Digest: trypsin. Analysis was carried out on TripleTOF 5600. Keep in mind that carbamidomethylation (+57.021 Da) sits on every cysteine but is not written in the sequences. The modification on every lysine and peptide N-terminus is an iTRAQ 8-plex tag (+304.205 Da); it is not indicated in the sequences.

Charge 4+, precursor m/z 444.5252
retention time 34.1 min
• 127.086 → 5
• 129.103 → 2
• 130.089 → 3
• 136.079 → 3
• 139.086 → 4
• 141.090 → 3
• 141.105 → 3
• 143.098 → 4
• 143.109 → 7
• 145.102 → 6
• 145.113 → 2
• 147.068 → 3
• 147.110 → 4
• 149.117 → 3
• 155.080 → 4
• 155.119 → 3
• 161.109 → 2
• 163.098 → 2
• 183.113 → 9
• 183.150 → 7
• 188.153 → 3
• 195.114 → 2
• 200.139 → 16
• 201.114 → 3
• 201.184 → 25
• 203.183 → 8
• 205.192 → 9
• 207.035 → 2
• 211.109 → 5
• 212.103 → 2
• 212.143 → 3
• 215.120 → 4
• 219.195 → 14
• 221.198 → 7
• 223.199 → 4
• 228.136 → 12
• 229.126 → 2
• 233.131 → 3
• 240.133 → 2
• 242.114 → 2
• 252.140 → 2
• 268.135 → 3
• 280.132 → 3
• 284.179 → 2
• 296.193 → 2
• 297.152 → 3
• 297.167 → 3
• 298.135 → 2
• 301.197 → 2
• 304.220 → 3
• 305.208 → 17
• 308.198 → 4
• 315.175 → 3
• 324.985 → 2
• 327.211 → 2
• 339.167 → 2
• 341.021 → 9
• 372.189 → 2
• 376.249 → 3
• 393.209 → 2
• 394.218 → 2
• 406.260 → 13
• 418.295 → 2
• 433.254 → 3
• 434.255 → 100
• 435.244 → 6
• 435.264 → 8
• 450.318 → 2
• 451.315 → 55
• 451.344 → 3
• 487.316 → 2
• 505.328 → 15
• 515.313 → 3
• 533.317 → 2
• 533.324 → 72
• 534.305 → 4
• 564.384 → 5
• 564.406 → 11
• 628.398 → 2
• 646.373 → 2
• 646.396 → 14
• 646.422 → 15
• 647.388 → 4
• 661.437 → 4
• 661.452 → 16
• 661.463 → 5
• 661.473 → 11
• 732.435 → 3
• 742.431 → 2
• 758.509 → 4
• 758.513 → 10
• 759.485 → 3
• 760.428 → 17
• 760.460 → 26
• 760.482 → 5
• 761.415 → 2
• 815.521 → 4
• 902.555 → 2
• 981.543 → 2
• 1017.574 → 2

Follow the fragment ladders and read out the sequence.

Precursor at m/z 444.5252 and 4+, hence neutral mass 1774.072 Da.

y series (read from the C-terminus; start 19.018, water plus a proton):
y1 451.315: +432.297 = K(+304.21)
y2 564.406: +113.091 = L/I
y3 661.452: +97.046 = P
y4 758.509: +97.057 = P
y5 815.521: +57.012 = G
y6 902.555: +87.034 = S
Interval from the last y ion to the full peptide (MH+): 872.52 = a gap that this step does not resolve

b series (read from the N-terminus; start 1.007, a proton):
b1 434.255: +433.248 = E with the terminal +304.21
b2 533.324: +99.069 = V
b3 646.396: +113.072 = L/I
b ion 1017.574: +371.178 = a gap that this step does not resolve

Joining the ladders at b 646.396 and y 902.555: 227.14 = maybe A + R, or L/I + N, or Q + V; order not shown

What the steps support is EVL{227.14}SGPPLK; they leave the rest open. I and L are not distinguished.

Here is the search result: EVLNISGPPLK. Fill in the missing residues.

227.14 Da is NI, whose residues add up to 227.127.
The whole peptide comes to 1774.081 Da, against 1774.072 measured.

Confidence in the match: 99%
Fragment annotation: 451.32 y1, 564.41 y2, 661.45 y3, 758.51 y4, 815.52 y5, 902.56 y6, 434.26 b1, 533.32 b2, 646.40 b3, 760.46 b4, 1017.57 b7, 515.31 b2-H2O, 628.40 b3-H2O, 742.43 b4-H2O, 406.26 a1, 505.33 a2, 127.09 GP-CO internal, 155.08 GP internal, 195.11 PP internal, 200.14 LN-CO internal, 228.14 LN internal, 242.11 SGP internal, 308.20 PPL internal, 339.17 SGPP internal, 372.19 NISG internal